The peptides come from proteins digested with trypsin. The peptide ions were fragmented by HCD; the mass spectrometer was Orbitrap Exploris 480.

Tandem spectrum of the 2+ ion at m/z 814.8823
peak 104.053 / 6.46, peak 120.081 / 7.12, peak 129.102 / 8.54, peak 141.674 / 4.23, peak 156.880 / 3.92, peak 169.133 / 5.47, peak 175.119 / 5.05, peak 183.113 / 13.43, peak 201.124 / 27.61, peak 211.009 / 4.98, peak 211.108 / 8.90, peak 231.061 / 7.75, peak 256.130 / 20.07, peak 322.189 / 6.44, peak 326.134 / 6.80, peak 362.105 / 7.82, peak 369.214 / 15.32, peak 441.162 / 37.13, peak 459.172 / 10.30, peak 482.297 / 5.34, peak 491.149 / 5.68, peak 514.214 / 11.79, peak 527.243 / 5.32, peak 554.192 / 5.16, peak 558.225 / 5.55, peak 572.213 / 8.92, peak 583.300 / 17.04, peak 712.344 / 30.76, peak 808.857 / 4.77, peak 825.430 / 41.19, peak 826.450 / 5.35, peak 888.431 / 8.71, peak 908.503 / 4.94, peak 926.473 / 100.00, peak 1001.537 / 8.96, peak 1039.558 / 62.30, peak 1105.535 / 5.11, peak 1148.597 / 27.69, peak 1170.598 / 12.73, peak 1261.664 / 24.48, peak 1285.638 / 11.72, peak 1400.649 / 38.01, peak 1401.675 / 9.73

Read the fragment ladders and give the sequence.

With m/z 814.8823 and charge 2+, the precursor has a neutral mass of 1627.750 Da.

y ions, from the C-terminus, starting at water plus a proton (19.018):
y1 175.119: +156.101 = R
y2 322.189: +147.070 = F
y4 583.300: +261.111 = a gap consistent with F + N
y5 712.344: +129.044 = E
y6 825.430: +113.086 = L/I
y7 926.473: +101.043 = T
y8 1039.558: +113.085 = L/I
y9 1170.598: +131.040 = M
y11 1400.649: +230.051 = a gap consistent with D + D
From the last y ion up to MH+: 228.11 = a gap consistent with D + L/I, or E + V, or M + P

Result: [228.11][230.051]MLTLE[261.111]FR, incomplete where a mass is shown. Mass does not tell L from I, so L stands for either.

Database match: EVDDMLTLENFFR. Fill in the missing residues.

228.11 = EV (calculated 228.111)
230.051 = DD (calculated 230.054)
261.111 = NF (calculated 261.111)
Peptide mass: 1627.755 Da (calculated).

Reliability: 90%
Annotated peaks: 104.053 immonium M; 120.081 immonium F; 175.119 y1; 201.124 a2; 211.108 b2-H2O; 231.061 internal DD; 322.189 y2; 326.134 b3-H2O; 362.105 internal DDM; 441.162 b4-H2O; 459.172 b4; 583.300 y4; 712.344 y5; 825.430 y6; 926.473 y7; 1039.558 y8; 1170.598 y9; 1400.649 y11
Probably co-isolated: SPAIIFIDEIDAIGR (2+, m/z 815.45): 256.130 b3; 369.214 b4; 482.297 b5; 1148.597 y10